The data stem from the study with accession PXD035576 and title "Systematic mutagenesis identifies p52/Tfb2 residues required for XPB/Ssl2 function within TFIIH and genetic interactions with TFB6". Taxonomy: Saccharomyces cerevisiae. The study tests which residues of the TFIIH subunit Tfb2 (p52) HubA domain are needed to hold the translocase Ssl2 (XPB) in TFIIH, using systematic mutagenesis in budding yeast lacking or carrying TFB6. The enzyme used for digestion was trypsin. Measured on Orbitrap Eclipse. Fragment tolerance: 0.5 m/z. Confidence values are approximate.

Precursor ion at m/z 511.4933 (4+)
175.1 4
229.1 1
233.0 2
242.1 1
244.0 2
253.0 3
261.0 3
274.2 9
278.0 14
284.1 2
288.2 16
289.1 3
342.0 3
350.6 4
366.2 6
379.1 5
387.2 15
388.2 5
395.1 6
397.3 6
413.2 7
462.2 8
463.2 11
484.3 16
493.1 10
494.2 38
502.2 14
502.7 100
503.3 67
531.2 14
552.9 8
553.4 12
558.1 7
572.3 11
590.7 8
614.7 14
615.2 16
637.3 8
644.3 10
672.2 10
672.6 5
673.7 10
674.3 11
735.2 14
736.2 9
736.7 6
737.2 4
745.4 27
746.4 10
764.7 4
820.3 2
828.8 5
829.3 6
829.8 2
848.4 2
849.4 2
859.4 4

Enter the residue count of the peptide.
Peptide length = 17 residues.

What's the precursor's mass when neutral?
2041.944 Da, where the mass equals 4 times (m/z − 1.00728).

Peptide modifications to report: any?
No, none to report.

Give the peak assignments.
175.1 y1 +R, 274.2 y2 +V, 387.2 y3 +I, 572.3 y5 +GQ, 493.1 y9++, 614.7 b10++, 672.2 b11++ +D, 764.7 b13++ +QG, 828.8 b14++ +Q, 484.3 y9-H2O++, 388.2 y3 isotope

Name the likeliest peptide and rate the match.
EFRHEDDEGIDQGQIVR, very high, 99%